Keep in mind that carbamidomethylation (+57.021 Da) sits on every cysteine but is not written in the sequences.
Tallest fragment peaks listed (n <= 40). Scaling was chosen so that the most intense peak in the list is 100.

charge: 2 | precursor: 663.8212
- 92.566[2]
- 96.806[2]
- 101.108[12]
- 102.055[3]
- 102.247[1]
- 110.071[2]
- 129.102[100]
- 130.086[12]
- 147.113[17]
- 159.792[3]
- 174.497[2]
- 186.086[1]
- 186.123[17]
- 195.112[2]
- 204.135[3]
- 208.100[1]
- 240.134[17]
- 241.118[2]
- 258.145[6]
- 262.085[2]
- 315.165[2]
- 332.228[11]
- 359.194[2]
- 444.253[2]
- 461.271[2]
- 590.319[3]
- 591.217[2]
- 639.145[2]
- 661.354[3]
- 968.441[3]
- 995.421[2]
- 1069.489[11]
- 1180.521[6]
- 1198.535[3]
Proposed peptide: KEFEM(ox)SNLQGK (90%)
Chemical formula: C56H91N15O20S
Monoisotopic mass: 1325.6286 Da
Mass error: -0.5 ppm
Matched intensity: 82%
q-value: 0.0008
From protein: Myosin-4 (MYH4, Q9Y623)
Residues: 1087-1097
Protein's organism: Homo sapiens
Precursor neutral mass: 1325.628 Da
Order not shown by the fragments: F3-Q9
Peak assignments: a1 101.108, immonium E 102.055, y1-H2O 129.102, y1-NH3 130.086, y1 147.113, y2-H2O 186.123, y2 204.135, b2-H2O 240.134, b2-NH3 241.118, b2 258.145, y3-NH3 315.165, y9 1069.489, b10 1180.521, y10 1198.535

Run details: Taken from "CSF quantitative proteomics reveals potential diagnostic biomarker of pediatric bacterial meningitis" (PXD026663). organism=Homo sapiens. The protease used was trypsin. Measured on Q Exactive. Fragment m/z values are singly charged equivalents where a charge could be assigned, and as recorded otherwise.